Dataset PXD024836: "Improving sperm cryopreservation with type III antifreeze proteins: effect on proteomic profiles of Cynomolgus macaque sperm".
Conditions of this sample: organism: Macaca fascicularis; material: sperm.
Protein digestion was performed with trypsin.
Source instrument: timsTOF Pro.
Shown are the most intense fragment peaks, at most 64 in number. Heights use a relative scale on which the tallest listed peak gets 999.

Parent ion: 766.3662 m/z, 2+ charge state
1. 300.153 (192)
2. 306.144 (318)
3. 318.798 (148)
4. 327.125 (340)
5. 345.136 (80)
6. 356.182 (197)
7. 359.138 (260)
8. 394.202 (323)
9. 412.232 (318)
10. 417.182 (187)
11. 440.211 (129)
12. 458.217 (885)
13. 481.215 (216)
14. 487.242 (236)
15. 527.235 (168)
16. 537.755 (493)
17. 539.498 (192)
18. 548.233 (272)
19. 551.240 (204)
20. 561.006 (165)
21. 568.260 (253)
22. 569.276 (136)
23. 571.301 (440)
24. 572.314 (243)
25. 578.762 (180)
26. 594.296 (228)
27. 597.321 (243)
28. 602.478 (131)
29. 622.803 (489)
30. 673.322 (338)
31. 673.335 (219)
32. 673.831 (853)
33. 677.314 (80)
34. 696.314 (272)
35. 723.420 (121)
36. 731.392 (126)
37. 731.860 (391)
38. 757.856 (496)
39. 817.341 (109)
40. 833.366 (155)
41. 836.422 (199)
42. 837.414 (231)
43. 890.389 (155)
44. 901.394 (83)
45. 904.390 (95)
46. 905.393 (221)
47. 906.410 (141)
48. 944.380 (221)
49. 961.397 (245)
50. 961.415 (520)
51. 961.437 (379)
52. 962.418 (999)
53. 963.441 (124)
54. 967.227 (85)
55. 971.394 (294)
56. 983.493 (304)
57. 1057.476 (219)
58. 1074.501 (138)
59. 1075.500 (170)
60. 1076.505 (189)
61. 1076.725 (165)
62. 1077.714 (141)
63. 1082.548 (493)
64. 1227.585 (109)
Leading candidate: ADTGLLGAHFVC[Carbamidomethyl]DR 0.99
PTMs: carbamidomethylation on C12
Error: -4.6 ppm
Matched intensity: 42%
Specificity: one end was not made by the enzyme
What each peak is:
m/z 696.314: y5
m/z 833.366: y6
m/z 904.390: y7
m/z 961.437: y8
m/z 481.215: y8^2
m/z 1074.501: y9
m/z 537.755: y9^2
m/z 594.296: y10^2
m/z 622.803: y11^2
m/z 673.335: y12^2
m/z 345.136: b4
m/z 458.217: b5
m/z 571.301: b6
m/z 836.422: b9
m/z 983.493: b10
m/z 1082.548: b11
m/z 944.380: y8-NH3
m/z 1057.476: y9-NH3
m/z 1227.585: y11-NH3
m/z 327.125: b4-H2O
m/z 440.211: b5-H2O
m/z 757.856: precursor-NH3^2
m/z 1075.500: y9 M+1
m/z 1076.505: y9 M+2